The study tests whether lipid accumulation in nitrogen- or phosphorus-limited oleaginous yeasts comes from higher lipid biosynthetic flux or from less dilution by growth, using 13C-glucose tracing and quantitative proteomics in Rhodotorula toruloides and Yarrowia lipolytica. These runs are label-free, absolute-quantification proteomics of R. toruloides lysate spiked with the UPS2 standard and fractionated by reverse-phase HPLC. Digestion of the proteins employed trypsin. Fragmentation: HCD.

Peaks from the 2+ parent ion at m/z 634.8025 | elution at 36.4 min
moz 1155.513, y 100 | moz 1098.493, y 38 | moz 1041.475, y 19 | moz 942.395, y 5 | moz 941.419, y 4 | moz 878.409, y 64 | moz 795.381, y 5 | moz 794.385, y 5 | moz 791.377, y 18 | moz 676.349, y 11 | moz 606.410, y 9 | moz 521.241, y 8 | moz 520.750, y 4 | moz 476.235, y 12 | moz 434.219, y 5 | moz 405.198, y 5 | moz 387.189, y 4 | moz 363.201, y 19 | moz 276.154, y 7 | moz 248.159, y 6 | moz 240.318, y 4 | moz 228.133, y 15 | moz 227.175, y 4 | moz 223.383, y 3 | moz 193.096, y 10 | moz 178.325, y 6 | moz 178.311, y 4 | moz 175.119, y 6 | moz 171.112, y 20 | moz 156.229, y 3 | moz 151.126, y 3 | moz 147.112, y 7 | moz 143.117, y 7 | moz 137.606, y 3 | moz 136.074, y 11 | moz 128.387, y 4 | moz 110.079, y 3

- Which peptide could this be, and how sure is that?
  IGGYSDSLAEEK
Confidence in the match: 0.99
Could also be: none

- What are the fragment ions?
  m/z 136.074: imm(Y)
m/z 143.117: a2
m/z 147.112: y1
m/z 171.112: b2
m/z 228.133: b3
m/z 276.154: y2
m/z 387.189: y3-H2O
m/z 405.198: y3
m/z 476.235: y4
m/z 521.241: y9++
m/z 676.349: y6
m/z 791.377: y7
m/z 878.409: y8
m/z 1041.475: y9
m/z 1098.493: y10
m/z 1155.513: y11

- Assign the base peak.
  m/z 1155.513 is y11: the last 11 residues (GGYSDSLAEEK), charge 1+.

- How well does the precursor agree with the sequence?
  -2.2 ppm, based on a calculated m/z of 634.8039.

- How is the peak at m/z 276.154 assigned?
  m/z: 276.154 | Ion: y2 | Description: the last 2 residues (EK), charge 1+